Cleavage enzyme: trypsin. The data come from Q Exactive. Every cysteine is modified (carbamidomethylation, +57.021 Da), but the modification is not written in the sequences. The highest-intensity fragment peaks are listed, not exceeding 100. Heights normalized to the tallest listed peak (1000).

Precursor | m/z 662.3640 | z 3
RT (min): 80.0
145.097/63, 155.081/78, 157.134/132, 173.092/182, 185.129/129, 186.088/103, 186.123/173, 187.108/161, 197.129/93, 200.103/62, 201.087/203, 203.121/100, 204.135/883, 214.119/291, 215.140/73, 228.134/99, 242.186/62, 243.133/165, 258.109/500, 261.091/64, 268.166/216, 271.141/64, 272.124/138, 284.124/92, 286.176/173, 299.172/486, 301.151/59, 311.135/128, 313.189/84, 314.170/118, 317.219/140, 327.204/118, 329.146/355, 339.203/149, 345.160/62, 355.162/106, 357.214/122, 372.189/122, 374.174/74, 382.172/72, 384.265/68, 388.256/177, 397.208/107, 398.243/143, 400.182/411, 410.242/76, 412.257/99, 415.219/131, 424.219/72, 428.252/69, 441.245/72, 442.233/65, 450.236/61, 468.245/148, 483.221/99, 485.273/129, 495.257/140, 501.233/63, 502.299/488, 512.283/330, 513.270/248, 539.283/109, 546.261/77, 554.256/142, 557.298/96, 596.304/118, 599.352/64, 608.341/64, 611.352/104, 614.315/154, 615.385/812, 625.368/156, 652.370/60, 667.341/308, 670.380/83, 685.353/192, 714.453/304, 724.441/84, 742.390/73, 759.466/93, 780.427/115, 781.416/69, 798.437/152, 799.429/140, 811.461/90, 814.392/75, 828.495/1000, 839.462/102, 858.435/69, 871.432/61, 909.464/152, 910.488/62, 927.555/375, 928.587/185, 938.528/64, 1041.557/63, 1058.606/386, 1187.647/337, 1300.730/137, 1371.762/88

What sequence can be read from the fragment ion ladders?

Precursor m/z 662.3640, charge 3+, neutral mass 1984.070 Da.

y series (read from the C-terminus; start 19.018, water plus a proton):
y2 204.135: +185.117 = a mass that would fit G + K
y3 317.219: +113.084 = L/I
y4 388.256: +71.037 = A
y5 502.299: +114.043 = N
y6 615.385: +113.086 = L/I
y7 714.453: +99.068 = V
y8 828.495: +114.042 = N
y9 927.555: +99.060 = V
y10 1058.606: +131.051 = M
y11 1187.647: +129.041 = E
y12 1300.730: +113.083 = L/I
y13 1371.762: +71.032 = A
MH+ - last y ion: 613.32 = an unassigned stretch

b ions, from the N-terminus, starting at a proton (1.007):
b ion 258.109: +257.102 = a mass that would fit A + W, or C(+57.02) + P, or E + Q
b ion 329.146: +71.037 = A
b ion 400.182: +71.036 = A
b ion 513.270: +113.088 = L/I
b ion 614.315: +101.045 = T
b ion 685.353: +71.038 = A
b ion 798.437: +113.084 = L/I

These steps get as far as (257.102 Da)AALTALEMVNVLNAL(185.117 Da), leaving the gaps open. L stands for leucine or isoleucine, which have the same mass.

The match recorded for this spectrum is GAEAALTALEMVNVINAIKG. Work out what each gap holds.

- GAE: calculated 257.101, observed 257.102
- KG: calculated 185.116, observed 185.117
Peptide mass: 1984.066 Da (calculated).

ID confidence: confident, 99%
Fragment annotation: 828.495 y8; 204.135 y2; 615.385 y6; 258.109 b3; 502.299 y5; 299.172 int. INA; 400.182 b5; 1058.606 y10; 927.555 y9; 329.146 b4; 1187.647 y11; 667.341 b8-H2O; 714.453 y7; 214.119 int. VN; 513.270 b6; 268.166 int. ALT-H2O; 201.087 int. AE; 685.353 b8; 173.092 int. TA; 388.256 y4; 286.176 int. ALT; 186.123 y2-H2O; 243.133 int. LE; 187.108 y2-NH3; 614.315 b7; 798.437 b9; 909.464 b10-H2O; 398.243 int. VINA; 317.219 y3; 799.429 b9 iso1; 495.257 b6-H2O; 272.124 int. AEA; 1300.730 y12; 157.134 int. AL-CO; 415.219 int. TALE; 185.129 int. AL; 485.273 y5-NH3; 311.135 b4-H2O; 357.214 int. AALT; 372.189 a5; 327.204 int. NVI; 314.170 int. ALE; 596.304 b7-H2O; 780.427 b9-H2O; 186.088 int. NA; 412.257 int. INAI; 228.134 int. IN; 197.129 int. LT-H2O; 811.461 y8-NH3; 1371.762 y13; 313.189 int. VNV; 155.081 int. TA-H2O; 374.174 int. LEM; 215.140 int. LT; 441.245 int. NVIN; 382.172 b5-H2O; 261.091 int. EM; 145.097 int. TA-CO; 242.186 int. IK; 345.160 int. MVN; 301.151 a4